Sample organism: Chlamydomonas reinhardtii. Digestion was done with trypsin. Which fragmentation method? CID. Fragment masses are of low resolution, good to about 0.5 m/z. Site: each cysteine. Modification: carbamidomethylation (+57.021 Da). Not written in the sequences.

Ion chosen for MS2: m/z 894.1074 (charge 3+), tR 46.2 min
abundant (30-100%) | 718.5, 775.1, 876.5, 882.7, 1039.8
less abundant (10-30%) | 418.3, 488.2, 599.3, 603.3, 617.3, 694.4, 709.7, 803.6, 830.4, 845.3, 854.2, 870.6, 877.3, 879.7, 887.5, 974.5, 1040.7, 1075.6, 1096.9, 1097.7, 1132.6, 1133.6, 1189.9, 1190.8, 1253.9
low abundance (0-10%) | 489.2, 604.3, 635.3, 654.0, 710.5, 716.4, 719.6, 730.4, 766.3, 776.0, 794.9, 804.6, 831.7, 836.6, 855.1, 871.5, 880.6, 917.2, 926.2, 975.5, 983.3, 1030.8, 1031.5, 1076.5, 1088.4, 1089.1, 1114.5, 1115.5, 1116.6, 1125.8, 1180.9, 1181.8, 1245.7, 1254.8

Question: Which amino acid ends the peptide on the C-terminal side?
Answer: R, arginine.

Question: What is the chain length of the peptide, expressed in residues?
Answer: A total of 24 residues.

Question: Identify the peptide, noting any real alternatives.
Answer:
  QHEHVSQYLLAELGTSGNLDGQQR (prob. 98%)

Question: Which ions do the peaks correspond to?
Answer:
488.2,y4+
603.3,y5+
716.4,y6+
830.4,y7+
887.5,y8+
974.5,y9+
1075.6,y10+
1132.6,y11+
1245.7,y12+
836.6,y16++
654.0,b11++
718.5,b12++
775.1,b13++
803.6,b14++
854.2,b15++
926.2,b17++
983.3,b18++
1039.8,b19++
1125.8,b21++
1189.9,b22++
1253.9,b23++
1114.5,y11-H2O+
1115.5,y11-NH3+
489.2,y4+ iso1
604.3,y5+ iso1
975.5,y9+ iso1
1076.5,y10+ iso1
1133.6,y11+ iso1

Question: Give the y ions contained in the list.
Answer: y4, y5, y6, y7, y8, y9, y10, y11, y12 and y16.